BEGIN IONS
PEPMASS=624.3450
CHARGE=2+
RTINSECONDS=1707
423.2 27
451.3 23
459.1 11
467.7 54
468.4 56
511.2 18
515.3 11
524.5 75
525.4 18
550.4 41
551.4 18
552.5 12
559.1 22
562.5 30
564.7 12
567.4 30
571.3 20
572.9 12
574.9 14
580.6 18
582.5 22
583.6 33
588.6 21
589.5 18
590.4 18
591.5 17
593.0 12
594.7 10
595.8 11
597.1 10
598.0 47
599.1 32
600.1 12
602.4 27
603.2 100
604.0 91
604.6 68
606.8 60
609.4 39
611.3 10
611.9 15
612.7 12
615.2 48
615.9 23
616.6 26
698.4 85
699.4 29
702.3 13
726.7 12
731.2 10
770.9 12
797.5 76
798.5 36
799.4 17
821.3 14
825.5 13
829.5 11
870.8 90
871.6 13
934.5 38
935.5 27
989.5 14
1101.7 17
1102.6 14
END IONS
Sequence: SLLHVMGSYIK
Chance of being right: 0.99
Mods: none | Chemical formula: C57H94N14O15S | Theoretical neutral mass: 1246.6744 Da | Error: +0.9 ppm | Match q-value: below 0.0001 | From protein: Transcriptional regulator (B2M23_15655, A0AAC9QWH3) | Location: 63-73 | Precursor neutral mass: 1246.675 Da
Peaks accounted for: y3 = 423.2; y5 = 567.4; y6 = 698.4; y7 = 797.5; y8 = 934.5; y8++ = 467.7; y9++ = 524.5; b4 = 451.3; b5 = 550.4; b8 = 825.5; b10 = 1101.7; prec-H2O++ = 615.2; b5 isotope = 551.4; y6 isotope = 699.4; y7 isotope = 798.5; y8 isotope = 935.5; b10 isotope = 1102.6

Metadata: Organism(s): Eubacterium limosum. Experimental condition: strain: ATCC 8486; material: cells; medium: defined medium with 50 mM proline betaine; treatment: growth substrate proline betaine. Enzyme: trypsin. Note that the instrument was Orbitrap Fusion. The fragment scans are low resolution (about ±0.5 m/z).